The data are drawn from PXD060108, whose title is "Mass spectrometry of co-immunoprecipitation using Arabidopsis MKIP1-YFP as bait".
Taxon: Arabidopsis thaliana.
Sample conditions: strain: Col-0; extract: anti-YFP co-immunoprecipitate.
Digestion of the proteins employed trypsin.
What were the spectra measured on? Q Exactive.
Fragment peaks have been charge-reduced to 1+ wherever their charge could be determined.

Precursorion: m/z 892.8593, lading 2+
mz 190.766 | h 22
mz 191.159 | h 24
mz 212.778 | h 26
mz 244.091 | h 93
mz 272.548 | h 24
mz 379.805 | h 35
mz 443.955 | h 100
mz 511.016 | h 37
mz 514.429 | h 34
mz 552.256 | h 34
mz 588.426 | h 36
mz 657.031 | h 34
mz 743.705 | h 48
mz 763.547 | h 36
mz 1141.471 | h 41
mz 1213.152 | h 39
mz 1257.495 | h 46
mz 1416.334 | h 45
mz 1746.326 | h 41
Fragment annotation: 552.256 -> y6 | 1141.471 -> y11 | 244.091 -> b2 +EN
Best candidate: ENLGDDDEDMVSSSSGK (confidence 0.60)